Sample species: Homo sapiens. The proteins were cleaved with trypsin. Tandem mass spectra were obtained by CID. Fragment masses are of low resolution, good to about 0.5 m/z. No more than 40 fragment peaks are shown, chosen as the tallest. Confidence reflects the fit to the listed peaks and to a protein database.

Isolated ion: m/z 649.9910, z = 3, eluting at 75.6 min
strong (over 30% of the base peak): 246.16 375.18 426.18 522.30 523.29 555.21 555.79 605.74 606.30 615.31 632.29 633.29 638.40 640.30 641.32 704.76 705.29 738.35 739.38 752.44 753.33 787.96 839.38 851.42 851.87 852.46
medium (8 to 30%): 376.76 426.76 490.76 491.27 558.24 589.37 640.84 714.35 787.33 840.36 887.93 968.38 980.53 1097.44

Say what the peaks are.
246.16 -> y2; 375.18 -> y3; 522.30 -> y4; 738.35 -> y6; 839.38 -> y7; 968.38 -> y8; 1097.44 -> y9; 589.37 -> b4; 752.44 -> b5; 376.76 -> b5(2+); 851.42 -> b6; 980.53 -> b7; 490.76 -> b7(2+); 555.79 -> b8(2+); 606.30 -> b9(2+); 714.35 -> b11(2+); 787.33 -> b12(2+); 851.87 -> b13(2+); 640.30 -> b10-H2O(2+); 523.29 -> y4 13C; 739.38 -> y6 13C; 753.33 -> b5 13C; 840.36 -> y7 13C

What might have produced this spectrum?
[TMTpro]-GGLGYVEETSEFEAR
Assignment confidence: confident

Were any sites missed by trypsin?
Count: 0.

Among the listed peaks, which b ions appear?
b4, b5, b6, b7, b8, b9, b11, b12 and b13.

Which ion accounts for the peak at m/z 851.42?
m/z 851.42 corresponds to b6, i.e. the first 6 residues (GGLGYV), charge 1+.

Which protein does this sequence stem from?
Tyrosine-protein kinase BAZ1B (BAZ1B, Q9UIG0), residues 1069 to 1083.